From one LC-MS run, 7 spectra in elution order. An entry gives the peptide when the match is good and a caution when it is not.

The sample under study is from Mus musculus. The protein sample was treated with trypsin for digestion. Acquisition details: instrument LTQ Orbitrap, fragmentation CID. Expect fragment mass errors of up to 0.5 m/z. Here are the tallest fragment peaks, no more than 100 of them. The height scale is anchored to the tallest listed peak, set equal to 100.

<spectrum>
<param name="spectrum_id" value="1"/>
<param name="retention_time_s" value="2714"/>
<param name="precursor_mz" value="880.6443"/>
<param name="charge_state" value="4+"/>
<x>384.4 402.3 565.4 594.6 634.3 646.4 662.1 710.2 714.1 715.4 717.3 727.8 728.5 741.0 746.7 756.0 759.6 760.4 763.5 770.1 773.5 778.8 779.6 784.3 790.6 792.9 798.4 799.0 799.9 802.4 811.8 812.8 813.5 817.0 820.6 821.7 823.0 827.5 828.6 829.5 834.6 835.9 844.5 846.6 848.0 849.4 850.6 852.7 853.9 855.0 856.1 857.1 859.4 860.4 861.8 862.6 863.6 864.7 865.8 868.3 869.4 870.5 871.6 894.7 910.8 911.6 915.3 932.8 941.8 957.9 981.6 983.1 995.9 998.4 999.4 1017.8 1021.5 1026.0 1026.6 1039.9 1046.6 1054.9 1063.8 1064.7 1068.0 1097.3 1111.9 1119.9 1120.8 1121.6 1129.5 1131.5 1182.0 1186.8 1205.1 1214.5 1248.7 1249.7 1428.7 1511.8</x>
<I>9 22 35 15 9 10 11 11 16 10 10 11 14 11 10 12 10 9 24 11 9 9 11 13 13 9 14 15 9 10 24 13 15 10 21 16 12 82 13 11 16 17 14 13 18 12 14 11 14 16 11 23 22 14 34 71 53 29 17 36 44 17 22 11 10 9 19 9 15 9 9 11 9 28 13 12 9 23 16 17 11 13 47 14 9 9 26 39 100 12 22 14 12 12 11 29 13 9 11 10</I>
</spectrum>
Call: none found

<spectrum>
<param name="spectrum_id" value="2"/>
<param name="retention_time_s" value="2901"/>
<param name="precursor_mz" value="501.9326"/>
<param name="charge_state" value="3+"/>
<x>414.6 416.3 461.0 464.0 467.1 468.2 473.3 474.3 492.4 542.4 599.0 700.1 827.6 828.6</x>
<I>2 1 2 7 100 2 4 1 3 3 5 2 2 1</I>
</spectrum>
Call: no confident match

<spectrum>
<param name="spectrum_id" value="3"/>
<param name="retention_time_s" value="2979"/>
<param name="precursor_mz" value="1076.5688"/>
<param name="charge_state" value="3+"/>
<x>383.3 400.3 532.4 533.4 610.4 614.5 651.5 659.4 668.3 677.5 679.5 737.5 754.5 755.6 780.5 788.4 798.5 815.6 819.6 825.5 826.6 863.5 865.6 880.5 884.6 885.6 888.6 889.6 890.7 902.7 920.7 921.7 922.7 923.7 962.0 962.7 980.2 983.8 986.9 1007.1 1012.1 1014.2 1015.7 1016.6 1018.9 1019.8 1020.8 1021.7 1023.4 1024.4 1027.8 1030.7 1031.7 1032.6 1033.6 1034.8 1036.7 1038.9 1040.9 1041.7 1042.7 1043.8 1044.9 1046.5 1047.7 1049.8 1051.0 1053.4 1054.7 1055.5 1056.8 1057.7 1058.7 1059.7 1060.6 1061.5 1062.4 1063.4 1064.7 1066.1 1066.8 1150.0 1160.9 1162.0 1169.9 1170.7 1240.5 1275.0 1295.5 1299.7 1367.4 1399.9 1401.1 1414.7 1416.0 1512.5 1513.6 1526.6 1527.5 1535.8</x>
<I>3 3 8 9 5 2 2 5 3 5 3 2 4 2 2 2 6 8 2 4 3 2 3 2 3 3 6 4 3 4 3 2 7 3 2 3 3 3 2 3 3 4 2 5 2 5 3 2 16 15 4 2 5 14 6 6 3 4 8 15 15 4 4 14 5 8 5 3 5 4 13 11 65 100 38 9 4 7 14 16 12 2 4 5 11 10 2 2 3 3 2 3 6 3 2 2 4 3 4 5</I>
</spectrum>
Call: no reliable match

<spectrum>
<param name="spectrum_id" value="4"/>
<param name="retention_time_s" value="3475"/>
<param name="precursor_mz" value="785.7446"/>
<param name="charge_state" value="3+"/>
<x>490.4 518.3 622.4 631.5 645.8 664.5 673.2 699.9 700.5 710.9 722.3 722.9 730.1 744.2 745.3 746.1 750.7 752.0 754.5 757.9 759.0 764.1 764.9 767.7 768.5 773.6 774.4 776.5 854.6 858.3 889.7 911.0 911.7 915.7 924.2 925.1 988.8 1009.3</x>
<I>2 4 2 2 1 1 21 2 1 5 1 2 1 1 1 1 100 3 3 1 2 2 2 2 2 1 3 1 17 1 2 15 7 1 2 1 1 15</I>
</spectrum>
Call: unidentified

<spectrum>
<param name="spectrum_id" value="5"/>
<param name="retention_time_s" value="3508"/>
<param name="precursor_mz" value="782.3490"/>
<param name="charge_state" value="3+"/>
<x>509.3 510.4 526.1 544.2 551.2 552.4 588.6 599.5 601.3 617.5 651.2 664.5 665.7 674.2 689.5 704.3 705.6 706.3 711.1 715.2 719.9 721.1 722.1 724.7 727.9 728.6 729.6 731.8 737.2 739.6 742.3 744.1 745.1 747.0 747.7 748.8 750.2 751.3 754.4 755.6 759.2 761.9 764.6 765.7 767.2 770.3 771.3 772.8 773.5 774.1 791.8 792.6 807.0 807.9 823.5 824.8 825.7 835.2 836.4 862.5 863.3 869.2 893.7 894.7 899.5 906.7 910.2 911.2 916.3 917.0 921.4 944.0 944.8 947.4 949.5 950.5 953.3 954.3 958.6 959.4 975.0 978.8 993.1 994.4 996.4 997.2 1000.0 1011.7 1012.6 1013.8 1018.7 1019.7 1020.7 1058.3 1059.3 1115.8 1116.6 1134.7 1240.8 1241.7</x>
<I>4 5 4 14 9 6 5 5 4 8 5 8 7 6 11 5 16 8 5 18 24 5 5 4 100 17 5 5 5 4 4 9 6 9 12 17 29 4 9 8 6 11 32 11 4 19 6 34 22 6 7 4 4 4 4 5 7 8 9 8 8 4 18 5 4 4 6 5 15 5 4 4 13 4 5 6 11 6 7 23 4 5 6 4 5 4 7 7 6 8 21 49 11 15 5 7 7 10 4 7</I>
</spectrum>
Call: no peptide assigned

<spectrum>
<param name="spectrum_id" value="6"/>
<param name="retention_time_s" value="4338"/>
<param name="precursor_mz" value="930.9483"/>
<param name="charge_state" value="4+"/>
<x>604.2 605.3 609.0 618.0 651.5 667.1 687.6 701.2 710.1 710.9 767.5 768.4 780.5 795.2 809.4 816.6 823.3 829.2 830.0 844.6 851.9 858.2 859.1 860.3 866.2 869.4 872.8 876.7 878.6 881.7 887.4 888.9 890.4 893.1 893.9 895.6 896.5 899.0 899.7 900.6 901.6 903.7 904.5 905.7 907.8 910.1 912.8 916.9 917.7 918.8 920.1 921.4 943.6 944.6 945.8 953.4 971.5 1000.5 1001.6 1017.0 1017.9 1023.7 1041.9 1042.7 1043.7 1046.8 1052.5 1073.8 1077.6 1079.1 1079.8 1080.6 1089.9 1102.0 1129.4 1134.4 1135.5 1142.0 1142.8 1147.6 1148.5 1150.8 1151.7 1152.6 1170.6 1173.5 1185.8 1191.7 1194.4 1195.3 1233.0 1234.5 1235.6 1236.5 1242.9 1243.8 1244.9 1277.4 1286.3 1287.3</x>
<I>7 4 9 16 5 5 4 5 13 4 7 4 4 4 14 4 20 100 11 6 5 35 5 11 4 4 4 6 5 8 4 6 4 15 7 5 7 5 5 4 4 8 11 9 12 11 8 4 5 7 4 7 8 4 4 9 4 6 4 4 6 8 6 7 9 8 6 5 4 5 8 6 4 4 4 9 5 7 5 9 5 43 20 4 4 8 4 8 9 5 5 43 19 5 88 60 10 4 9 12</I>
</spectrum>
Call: none found

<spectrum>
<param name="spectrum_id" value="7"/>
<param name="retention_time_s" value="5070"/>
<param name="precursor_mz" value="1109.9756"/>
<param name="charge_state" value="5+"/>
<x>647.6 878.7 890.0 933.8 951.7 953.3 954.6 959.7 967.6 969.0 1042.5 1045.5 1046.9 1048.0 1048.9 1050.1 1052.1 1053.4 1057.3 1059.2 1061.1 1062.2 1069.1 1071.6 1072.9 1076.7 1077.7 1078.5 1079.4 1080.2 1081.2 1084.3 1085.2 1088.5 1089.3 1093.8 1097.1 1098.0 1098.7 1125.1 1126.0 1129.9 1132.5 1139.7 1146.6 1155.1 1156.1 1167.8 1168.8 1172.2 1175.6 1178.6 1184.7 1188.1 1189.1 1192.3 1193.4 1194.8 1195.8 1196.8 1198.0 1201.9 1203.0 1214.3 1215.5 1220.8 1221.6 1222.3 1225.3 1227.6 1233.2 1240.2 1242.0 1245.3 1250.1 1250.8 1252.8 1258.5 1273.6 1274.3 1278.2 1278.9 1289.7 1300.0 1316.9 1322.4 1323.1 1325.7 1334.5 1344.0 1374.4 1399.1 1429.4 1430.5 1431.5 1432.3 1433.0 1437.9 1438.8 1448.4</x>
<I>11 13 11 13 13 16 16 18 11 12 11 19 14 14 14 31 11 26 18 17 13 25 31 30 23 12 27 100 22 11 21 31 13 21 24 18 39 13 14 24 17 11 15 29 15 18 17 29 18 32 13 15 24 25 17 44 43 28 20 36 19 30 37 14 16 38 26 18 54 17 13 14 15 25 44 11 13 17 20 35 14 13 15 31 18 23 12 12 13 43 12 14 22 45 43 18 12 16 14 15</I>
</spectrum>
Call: no reliable match